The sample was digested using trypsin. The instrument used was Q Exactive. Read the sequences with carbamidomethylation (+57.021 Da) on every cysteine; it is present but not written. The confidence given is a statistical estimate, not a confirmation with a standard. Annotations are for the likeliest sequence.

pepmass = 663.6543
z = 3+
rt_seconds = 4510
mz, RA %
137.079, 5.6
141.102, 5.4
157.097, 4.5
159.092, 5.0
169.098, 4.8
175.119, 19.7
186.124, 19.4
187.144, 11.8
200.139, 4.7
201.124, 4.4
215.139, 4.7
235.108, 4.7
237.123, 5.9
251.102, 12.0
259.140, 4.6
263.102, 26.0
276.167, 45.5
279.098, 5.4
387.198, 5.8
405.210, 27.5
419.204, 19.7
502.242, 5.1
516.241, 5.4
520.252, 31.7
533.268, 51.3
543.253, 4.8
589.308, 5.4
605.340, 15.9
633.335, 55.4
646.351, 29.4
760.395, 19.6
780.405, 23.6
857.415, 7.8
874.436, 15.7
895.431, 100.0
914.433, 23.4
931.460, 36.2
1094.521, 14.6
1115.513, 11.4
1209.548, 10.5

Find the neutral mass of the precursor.
Result 1987.941 Da; calc: (m/z − 1.00728) × 3.

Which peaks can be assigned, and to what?
175.119 y1 | 276.167 y2 | 405.210 y3 | 533.268 y4 | 646.351 y5 | 760.395 y6 | 874.436 y7 | 931.460 y8 | 1094.521 y9 | 1209.548 y10 | 419.204 b3 | 520.252 b4 | 633.335 b5 | 780.405 b6 | 895.431 b7 | 1115.513 b9 | 259.140 y2-NH3 | 387.198 y3-H2O | 516.241 y4-NH3 | 857.415 y7-NH3 | 914.433 y8-NH3 | 502.242 b4-H2O | 605.340 a5 | 187.144 int TI-CO | 215.139 int TI | 235.108 int FD-CO | 251.102 int DY-CO | 263.102 int FD | 279.098 int DY

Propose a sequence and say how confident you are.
{"RFDTIFDYGNNLQETR": 0.99}

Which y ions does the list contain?
y1, y2, y3, y4, y5, y6, y7, y8, y9 and y10.